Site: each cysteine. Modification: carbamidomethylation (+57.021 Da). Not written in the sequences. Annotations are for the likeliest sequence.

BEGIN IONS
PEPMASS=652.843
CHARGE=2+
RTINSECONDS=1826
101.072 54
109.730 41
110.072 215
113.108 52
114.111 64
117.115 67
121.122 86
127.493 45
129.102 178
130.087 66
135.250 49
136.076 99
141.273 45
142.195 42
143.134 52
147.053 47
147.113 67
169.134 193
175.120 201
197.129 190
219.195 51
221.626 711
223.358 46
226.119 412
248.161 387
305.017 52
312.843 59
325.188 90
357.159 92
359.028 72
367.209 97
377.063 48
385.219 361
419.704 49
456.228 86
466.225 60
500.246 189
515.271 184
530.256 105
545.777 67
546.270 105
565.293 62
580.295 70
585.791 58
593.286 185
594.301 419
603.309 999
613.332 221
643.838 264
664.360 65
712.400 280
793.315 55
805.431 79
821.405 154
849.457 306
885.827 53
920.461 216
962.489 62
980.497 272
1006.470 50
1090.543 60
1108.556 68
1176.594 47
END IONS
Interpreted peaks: 147.113 y(1), 248.161 y(2), 385.219 y(3), 500.246 y(4), 613.332 y(5), 712.400 y(6), 849.457 y(7), 980.497 y(8), 1108.556 y(9), 603.309 y(10)^2+, 197.129 b(2), 325.188 b(3), 456.228 b(4), 593.286 b(5), 920.461 b(8), 129.102 y(1)-H2O, 130.087 y(1)-NH3, 367.209 y(3)-H2O, 962.489 y(8)-H2O, 1090.543 y(9)-H2O, 545.777 y(9)-H2O^2+, 546.270 y(9)-NH3^2+, 594.301 y(10)-H2O^2+, 169.134 a(2), 565.293 a(5), 643.838 parent-H2O^2+, 226.119 int(PQ), 357.159 int(PQM), 101.072 Imm-Q, 110.072 Imm-H
Match: VPQMHVIDHTK 0.99
PTMs: none
Bonds covered: 10 of 10
Source protein: Glutamine amidotransferase-like class 1 domain-containing protein 3, mitochondrial (GATD3, P0DPI2)
Protein positions: 84-94
Taxon: Homo sapiens
Order not shown by the fragments: none

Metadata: Origin (species): Homo sapiens. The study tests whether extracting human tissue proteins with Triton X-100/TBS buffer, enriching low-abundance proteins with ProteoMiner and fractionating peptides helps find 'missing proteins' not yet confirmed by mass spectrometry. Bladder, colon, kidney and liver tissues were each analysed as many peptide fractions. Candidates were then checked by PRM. The sample: material: kidney tissue; method: LC-MS/MS, Q Exactive HF. MS/MS fragmentation: HCD.